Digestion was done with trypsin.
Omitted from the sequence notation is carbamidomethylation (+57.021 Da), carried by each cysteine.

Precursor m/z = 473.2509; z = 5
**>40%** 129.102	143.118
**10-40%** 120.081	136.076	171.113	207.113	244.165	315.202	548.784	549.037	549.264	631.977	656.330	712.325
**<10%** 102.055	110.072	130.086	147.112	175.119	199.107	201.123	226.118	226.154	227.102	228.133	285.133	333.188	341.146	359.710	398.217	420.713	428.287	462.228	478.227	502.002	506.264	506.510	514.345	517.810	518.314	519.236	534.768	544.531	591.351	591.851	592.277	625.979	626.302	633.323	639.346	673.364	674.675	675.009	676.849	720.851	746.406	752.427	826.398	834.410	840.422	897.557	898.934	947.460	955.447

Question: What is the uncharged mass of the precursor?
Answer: 2361.218 Da, found by subtracting 1.00728 from the m/z and multiplying the difference by 5.

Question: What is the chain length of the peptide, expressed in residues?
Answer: The peptide has 21 residues.

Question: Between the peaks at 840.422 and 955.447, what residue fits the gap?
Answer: The gap is 115.025, which matches aspartate (D), residue mass 115.027.

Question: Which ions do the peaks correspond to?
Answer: 102.055 imm E, 136.076 imm Y, 143.118 a2, 171.113 b2, 175.119 y1, 199.107 PE-28 internal, 226.154 b5-18(2+), 227.102 PE internal, 228.133 b3, 333.188 y3, 341.146 PEN internal, 420.713 y7(2+), 462.228 y4, 478.227 y8(2+), 534.768 y9(2+), 549.264 y5, 592.277 y10(2+), 631.977 y16(3+), 656.330 y11(2+), 674.675 y17(3+), 675.009 y17(3+) 13C, 712.325 y6, 720.851 y12(2+), 834.410 y14(2+), 840.422 y7, 898.934 y15(2+), 947.460 y16(2+), 955.447 y8

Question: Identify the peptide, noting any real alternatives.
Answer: GLGLKPENLEKDLDKYSESAR (confidence 0.99)